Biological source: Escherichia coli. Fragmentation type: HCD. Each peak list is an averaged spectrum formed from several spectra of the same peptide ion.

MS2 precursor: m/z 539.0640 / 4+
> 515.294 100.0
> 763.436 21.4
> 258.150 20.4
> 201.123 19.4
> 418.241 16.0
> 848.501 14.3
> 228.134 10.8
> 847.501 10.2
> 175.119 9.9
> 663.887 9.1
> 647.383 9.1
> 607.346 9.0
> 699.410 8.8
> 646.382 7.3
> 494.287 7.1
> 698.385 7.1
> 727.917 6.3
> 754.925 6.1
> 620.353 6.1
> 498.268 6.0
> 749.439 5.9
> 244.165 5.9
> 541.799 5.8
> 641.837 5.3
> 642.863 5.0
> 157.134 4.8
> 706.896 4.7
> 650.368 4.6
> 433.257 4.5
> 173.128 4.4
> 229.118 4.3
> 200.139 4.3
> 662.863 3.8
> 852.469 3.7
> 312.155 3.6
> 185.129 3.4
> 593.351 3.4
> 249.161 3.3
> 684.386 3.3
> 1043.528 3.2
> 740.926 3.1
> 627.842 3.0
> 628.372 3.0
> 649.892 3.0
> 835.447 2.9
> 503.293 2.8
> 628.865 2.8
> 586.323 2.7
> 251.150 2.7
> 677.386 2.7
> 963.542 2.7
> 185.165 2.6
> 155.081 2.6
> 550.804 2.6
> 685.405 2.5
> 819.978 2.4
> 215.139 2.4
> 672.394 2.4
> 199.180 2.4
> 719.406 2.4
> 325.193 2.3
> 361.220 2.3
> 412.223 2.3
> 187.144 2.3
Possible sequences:
1. LYRPFSAKHLLQALPGSVR (99%)
Modified residues: none
Molecular formula: C100H161N29O24
Bonds covered: 12 of 18
Source protein: Probable pyruvate-flavodoxin oxidoreductase (ydbK, P52647)
Location: 300-318
Protein's organism: Escherichia coli
Residues the ladder does not order: L1-R3, P4-A7, S17-V18
Fragment assignments:
175.119  y1
361.220  y3
418.241  y4
515.294  y5
258.150  y5++
628.372  y6
699.410  y7
433.257  b3
835.447  b7
963.542  b8
550.804  b9++
607.346  b10++
663.887  b11++
727.917  b12++
763.436  b13++
819.978  b14++
498.268  y5-NH3
541.799  b9-H2O++
719.406  b12-NH3++
754.925  b13-NH3++
249.161  a2
155.081  internal PG
157.134  internal AL-CO
185.129  internal AL
200.139  internal AK
251.150  internal HL